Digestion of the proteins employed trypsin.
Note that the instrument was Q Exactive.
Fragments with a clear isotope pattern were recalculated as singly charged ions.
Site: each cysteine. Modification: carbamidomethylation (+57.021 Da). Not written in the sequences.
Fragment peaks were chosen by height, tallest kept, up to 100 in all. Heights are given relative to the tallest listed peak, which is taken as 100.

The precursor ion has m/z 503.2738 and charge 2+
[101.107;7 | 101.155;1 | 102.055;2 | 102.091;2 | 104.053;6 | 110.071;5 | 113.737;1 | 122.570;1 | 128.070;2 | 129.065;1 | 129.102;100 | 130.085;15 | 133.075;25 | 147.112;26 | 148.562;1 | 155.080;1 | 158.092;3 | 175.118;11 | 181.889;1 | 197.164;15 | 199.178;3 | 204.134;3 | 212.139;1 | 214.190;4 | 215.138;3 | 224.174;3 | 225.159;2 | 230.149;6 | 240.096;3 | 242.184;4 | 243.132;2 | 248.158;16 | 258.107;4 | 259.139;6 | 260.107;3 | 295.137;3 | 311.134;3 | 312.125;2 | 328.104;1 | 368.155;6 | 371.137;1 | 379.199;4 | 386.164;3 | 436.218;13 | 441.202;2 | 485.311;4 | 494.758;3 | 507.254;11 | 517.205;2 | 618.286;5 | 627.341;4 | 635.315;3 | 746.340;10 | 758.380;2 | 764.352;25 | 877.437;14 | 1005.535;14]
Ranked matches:
  KIEQAGMTK (prob. 99%)
Formula: C42H76N12O14S
Calculated monoisotopic mass: 1004.5325 Da
Explained intensity: 75%
Bonds covered: 8 of 8
Measured neutral mass: 1004.533 Da
Labelled peaks:
a1: 101.11
imm E: 102.06
imm M: 104.05
int. AG: 129.07
y1-H2O: 129.10
y1-NH3: 130.09
y1: 147.11
a2: 214.19
int. IE-CO: 215.14
b2-H2O: 224.17
b2-NH3: 225.16
y2-H2O: 230.15
int. EQ-H2O: 240.10
b2: 242.18
int. IE: 243.13
y2: 248.16
int. EQ: 258.11
int. AGM: 260.11
y3: 379.20
int. EQAG: 386.16
y4: 436.22
prec-NH3 2+: 494.76
y5: 507.25
y6-NH3: 618.29
b6: 627.34
y6: 635.32
y7-H2O: 746.34
b7: 758.38
y7: 764.35
y8: 877.44
prec: 1005.54